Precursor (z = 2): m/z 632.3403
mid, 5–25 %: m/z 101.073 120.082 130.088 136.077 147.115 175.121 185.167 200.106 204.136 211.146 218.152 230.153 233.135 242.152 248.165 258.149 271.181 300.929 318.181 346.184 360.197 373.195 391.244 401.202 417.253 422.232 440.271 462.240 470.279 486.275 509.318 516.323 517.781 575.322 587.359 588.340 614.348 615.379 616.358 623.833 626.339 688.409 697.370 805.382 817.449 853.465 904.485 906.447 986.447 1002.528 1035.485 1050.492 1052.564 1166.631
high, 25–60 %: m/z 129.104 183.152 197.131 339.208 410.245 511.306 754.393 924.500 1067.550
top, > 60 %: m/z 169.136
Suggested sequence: PVYSETAVVNGK [99%]
Modifications: none
Molecular formula: C56H90N14O19
Matched intensity: 42%
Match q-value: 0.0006
Peak annotations: 129.104 (y1-H2O); 130.088 (y1-NH3); 136.077 (imm. Y); 147.115 (y1); 169.136 (a2); 197.131 (b2); 204.136 (y2); 318.181 (y3); 360.197 (b3); 417.253 (y4); 516.323 (y5); 587.359 (y6); 623.833 (p-NH3++); 688.409 (y7); 817.449 (y8); 904.485 (y9); 1067.550 (y10); 1166.631 (y11)

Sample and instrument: Recorded for this sample: material: bacterial cells; medium: meat simulation medium; time: exponential growth phase. Digest: trypsin. Recorded with HCD fragmentation (instrument: Q Exactive HF-X).